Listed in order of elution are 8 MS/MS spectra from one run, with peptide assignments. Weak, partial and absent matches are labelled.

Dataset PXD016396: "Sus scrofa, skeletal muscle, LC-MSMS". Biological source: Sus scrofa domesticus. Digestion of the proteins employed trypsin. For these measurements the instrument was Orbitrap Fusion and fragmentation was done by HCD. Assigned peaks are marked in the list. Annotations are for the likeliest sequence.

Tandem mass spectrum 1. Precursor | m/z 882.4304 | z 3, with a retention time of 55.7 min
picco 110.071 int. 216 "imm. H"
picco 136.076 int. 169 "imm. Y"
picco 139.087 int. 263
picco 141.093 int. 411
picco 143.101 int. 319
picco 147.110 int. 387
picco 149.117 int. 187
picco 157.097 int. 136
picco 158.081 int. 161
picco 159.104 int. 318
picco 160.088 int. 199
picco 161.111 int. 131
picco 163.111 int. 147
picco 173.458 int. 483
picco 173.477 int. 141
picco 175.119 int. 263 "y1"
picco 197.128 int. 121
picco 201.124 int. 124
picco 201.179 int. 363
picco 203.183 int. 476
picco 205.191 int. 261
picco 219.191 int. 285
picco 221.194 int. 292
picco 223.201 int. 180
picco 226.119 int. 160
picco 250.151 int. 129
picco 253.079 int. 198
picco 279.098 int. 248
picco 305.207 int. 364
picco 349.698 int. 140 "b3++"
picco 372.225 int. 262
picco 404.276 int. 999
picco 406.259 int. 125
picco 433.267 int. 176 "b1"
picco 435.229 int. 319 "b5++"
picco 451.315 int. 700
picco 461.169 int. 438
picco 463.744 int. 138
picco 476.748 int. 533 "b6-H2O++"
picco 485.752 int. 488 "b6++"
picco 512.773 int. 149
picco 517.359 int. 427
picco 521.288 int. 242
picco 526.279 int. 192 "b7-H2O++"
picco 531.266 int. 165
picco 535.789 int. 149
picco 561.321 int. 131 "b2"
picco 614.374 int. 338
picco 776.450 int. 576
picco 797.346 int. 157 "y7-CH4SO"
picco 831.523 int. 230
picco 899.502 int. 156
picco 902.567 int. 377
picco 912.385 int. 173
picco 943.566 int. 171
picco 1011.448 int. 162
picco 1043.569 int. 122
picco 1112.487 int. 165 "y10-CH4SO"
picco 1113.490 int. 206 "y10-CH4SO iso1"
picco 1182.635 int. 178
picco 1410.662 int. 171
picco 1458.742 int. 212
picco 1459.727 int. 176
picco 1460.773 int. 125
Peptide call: [iTRAQ8plex]-QQHGNTVVGQITVDMM[Oxidation]YGGMR at M+3
Reliability: 15%
Competing matches: [iTRAQ8plex]-QQHGNTVVGQITVDM[Oxidation]MYGGMR at M+3 (15%); another sequence or form (70%)

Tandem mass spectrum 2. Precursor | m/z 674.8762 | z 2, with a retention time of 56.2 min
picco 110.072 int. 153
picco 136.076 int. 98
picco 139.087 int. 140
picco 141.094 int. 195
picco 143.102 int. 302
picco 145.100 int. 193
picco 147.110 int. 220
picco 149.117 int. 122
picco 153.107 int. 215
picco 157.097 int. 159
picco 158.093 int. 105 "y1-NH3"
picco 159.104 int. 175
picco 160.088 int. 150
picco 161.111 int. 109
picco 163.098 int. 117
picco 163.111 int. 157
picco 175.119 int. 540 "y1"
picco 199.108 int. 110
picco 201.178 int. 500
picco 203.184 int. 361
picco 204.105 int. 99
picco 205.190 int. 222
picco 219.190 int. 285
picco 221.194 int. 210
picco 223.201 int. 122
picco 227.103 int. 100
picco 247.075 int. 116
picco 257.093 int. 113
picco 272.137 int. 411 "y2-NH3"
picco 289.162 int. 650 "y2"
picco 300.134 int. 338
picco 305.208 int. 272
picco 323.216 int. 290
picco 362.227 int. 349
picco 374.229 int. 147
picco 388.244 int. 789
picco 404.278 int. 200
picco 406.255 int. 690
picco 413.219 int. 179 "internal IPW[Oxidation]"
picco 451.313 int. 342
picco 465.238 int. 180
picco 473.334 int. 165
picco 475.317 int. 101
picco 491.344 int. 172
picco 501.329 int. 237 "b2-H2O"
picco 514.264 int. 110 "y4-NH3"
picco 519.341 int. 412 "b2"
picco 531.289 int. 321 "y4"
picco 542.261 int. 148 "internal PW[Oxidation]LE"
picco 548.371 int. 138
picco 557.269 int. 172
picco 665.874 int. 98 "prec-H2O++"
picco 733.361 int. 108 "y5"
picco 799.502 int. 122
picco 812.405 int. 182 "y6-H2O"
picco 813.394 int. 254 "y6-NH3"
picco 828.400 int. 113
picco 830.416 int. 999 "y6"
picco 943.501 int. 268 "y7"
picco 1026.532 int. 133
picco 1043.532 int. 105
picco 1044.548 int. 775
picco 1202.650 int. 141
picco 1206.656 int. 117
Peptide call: [iTRAQ8plex]-TIPW[Oxidation]LENR
Reliability: 70%
Competing matches: [iTRAQ8plex]-TIP[Oxidation]WLENR (5%); another sequence or form (25%)

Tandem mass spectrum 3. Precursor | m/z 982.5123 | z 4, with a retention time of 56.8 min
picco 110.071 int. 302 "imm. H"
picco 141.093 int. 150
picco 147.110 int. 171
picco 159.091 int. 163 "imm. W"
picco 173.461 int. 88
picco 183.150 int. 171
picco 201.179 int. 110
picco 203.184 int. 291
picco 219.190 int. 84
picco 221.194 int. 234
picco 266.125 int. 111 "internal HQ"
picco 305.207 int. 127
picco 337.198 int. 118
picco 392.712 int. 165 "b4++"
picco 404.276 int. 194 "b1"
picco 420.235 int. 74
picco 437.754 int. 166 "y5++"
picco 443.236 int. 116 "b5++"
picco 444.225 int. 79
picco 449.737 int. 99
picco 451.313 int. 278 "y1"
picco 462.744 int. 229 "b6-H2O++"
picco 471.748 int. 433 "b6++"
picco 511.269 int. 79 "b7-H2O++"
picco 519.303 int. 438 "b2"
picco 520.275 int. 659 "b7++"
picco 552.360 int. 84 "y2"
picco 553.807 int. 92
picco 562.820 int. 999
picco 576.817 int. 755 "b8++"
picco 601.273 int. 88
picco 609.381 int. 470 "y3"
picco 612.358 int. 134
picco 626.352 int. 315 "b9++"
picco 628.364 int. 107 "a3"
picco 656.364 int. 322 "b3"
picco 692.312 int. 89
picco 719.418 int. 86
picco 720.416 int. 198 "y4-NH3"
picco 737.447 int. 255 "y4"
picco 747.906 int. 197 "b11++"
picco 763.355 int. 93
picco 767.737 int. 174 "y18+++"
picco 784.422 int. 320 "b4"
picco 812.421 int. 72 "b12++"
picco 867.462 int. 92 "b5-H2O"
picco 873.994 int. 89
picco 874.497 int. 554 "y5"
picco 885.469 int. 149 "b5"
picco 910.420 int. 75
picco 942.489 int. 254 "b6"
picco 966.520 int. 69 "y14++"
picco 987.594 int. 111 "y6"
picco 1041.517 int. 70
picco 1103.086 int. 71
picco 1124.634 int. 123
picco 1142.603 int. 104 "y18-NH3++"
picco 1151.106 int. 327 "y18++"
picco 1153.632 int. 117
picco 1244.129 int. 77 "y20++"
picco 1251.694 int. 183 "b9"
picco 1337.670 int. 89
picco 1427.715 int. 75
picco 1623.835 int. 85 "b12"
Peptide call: [iTRAQ8plex]-VDHQTGPIVWGEPGTNGQHAFYQLIHQGTK[iTRAQ8plex] at M+3
Reliability: 85%
Competing matches: [iTRAQ8plex]-VDHQTGPIVWGEPGTN[Deamidated]GQHAFYQLIHQGTK[iTRAQ8plex] at M+2 (10%)
Mods: an iTRAQ 8-plex tag on the N-terminus and an iTRAQ 8-plex tag on K30
Molecular formula: C163[13C]14H267N49[15N]2O50
Order not shown by the fragments: P13-N16, G17-L24

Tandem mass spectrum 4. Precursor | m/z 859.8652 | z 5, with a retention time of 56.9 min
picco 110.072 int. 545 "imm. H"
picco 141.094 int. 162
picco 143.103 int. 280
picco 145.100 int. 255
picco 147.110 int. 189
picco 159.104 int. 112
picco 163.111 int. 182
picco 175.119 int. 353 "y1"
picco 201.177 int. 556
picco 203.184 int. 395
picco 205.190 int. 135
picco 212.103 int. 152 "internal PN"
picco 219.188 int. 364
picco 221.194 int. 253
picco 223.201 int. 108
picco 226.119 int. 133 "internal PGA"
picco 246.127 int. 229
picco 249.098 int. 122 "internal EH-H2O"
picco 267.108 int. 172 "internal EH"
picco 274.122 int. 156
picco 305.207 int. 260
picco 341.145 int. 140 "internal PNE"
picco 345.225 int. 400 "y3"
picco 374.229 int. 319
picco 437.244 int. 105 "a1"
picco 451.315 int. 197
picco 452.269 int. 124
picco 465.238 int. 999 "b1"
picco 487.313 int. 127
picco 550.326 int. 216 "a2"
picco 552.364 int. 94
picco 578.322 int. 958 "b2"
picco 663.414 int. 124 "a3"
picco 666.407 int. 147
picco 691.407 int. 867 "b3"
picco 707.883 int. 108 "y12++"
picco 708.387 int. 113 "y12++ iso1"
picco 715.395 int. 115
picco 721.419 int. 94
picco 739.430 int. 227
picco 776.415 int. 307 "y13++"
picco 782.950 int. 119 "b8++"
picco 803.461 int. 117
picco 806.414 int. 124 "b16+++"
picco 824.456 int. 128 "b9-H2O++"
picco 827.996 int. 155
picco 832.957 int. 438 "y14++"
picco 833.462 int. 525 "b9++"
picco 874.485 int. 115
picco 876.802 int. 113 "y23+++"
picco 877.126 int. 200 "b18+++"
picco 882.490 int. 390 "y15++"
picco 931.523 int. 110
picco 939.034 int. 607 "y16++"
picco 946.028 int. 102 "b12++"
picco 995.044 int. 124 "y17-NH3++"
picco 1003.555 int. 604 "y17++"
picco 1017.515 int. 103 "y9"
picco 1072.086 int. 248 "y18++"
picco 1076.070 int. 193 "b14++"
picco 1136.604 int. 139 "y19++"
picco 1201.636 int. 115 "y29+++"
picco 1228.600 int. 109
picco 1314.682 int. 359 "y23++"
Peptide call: [iTRAQ8plex]-C[Carbamidomethyl]IIPNETK[iTRAQ8plex]TPGAMEHELVLHQLRC[Carbamidomethyl]NGVLEGIR at M+2
Reliability: 98%
Mods: an iTRAQ 8-plex tag on the N-terminus, carbamidomethylation on C1, an iTRAQ 8-plex tag on K8 and carbamidomethylation on C24
Molecular formula: C171[13C]14H310N54[15N]2O54S3
Order not shown by the fragments: P4-K8, P10-A12, Q21-R23, C24-E29, G30-I31

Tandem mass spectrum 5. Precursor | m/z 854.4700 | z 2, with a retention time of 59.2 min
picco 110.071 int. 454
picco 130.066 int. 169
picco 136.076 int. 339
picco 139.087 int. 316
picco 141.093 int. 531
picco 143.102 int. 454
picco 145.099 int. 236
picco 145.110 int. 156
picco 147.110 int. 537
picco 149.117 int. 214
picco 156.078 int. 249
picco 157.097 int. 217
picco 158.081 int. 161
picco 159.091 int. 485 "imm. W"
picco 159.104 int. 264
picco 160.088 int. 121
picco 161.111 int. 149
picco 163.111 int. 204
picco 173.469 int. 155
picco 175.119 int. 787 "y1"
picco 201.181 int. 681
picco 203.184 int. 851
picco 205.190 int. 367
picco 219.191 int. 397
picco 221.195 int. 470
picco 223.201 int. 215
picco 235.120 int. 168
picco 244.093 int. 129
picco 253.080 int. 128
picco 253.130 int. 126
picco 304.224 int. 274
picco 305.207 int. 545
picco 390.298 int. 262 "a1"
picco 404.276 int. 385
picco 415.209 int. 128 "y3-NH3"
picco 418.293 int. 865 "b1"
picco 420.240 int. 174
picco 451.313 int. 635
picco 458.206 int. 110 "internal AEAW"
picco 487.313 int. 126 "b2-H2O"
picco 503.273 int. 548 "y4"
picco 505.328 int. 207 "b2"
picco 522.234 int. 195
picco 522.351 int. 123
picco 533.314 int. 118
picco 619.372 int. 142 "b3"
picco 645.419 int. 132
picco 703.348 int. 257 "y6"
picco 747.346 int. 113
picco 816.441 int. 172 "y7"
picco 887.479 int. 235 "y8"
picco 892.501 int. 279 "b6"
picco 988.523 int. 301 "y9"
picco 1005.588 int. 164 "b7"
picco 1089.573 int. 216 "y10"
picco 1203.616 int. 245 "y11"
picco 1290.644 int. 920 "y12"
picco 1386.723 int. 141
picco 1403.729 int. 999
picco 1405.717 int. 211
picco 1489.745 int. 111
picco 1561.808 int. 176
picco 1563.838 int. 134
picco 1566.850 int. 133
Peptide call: [iTRAQ8plex]-LSNTTAIAEAWAR
Reliability: 99%
Mods: an iTRAQ 8-plex tag on the N-terminus
Molecular formula: C68[13C]7H122N21[15N]O23
Order not shown by the fragments: A8-E9, A10-A12

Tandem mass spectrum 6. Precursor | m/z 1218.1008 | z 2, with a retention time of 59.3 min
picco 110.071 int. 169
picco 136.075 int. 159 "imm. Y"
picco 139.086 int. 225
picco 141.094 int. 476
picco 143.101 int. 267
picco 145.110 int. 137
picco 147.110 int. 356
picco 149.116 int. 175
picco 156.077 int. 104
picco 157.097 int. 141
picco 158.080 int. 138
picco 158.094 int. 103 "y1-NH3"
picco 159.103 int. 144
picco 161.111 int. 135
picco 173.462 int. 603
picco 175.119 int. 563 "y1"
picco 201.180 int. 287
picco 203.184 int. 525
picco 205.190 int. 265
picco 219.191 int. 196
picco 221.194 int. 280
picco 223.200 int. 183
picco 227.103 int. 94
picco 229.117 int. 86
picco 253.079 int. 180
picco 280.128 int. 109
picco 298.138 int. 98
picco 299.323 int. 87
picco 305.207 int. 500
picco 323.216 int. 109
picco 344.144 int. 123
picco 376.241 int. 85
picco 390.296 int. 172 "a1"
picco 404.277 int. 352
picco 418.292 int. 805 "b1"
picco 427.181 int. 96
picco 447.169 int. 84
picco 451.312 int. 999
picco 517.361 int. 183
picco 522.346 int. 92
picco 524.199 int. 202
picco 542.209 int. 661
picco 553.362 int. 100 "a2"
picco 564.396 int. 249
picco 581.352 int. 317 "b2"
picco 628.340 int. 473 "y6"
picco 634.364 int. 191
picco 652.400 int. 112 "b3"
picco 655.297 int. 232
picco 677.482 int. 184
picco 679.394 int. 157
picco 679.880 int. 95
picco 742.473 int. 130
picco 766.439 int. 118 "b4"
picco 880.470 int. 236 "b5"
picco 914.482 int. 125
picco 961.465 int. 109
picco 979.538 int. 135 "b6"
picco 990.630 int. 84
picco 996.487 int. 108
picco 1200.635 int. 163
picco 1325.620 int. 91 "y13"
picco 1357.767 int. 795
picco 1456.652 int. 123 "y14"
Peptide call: [iTRAQ8plex]-LYANNVMSGGTTMYPGIADR
Reliability: 90%
Mods: an iTRAQ 8-plex tag on the N-terminus
Molecular formula: C98[13C]7H167N28[15N]O33S2
Order not shown by the fragments: S8-Y14, P15-D19

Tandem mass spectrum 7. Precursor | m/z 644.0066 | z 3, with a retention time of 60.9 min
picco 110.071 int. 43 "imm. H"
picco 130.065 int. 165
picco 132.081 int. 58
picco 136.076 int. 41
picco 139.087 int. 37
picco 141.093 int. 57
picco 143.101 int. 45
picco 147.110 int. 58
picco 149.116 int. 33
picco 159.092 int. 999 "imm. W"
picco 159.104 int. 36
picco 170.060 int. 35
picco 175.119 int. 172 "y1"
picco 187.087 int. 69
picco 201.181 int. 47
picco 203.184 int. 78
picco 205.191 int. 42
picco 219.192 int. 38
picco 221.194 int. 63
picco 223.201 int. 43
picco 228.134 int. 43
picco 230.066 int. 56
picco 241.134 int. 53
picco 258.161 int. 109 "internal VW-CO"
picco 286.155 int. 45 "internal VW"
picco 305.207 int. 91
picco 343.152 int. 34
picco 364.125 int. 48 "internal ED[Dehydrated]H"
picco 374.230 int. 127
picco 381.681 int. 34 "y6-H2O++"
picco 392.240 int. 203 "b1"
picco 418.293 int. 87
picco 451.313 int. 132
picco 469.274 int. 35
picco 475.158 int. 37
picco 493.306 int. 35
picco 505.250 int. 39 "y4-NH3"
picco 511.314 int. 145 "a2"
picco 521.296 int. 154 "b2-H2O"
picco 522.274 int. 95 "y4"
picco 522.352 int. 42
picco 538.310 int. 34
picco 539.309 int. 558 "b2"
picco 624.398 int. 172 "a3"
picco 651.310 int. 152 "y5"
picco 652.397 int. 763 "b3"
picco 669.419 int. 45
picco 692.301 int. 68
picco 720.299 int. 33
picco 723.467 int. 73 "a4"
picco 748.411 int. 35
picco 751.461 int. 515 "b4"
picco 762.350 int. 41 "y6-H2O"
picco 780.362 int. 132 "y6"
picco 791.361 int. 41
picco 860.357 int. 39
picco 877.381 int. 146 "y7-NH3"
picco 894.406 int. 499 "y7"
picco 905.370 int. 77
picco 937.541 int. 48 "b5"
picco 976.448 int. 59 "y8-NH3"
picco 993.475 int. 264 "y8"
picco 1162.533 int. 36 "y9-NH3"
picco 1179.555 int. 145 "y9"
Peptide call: [iTRAQ8plex]-SFLVWVNEED[Dehydrated]HLR
Reliability: 85%
Competing matches: another sequence or form (15%)
Mods: an iTRAQ 8-plex tag on the N-terminus and dehydration on D10
Molecular formula: C82[13C]7H132N23[15N]O24
Order not shown by the fragments: D10-L12

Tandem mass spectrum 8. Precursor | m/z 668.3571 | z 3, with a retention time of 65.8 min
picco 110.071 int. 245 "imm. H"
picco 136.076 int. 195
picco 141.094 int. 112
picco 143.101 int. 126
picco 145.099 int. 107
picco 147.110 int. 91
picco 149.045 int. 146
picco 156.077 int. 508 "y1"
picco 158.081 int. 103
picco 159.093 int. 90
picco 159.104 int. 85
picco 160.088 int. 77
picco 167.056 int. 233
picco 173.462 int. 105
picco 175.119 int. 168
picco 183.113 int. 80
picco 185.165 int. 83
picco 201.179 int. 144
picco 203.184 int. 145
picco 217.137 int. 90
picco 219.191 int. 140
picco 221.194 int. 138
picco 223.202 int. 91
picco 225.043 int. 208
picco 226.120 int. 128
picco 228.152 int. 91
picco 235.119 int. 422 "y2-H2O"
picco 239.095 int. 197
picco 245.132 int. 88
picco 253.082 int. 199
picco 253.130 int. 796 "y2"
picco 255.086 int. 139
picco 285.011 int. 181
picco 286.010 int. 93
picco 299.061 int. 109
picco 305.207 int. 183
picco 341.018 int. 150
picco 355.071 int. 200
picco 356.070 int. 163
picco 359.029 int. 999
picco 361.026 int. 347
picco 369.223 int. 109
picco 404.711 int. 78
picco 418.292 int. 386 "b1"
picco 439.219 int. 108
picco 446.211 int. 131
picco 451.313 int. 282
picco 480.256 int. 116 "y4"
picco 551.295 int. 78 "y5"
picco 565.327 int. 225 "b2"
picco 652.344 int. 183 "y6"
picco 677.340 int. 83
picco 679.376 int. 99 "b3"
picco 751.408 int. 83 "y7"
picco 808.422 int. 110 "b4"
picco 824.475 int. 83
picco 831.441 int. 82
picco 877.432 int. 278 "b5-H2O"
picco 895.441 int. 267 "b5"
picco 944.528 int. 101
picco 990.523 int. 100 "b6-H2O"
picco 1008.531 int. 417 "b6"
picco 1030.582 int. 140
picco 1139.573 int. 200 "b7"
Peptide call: [iTRAQ8plex]-LM[Oxidation]NESLMLVTALNPH
Reliability: 99%
Mods: an iTRAQ 8-plex tag on the N-terminus and oxidation on M2
Molecular formula: C80[13C]7H147N22[15N]O26S2
Order not shown by the fragments: L12-N13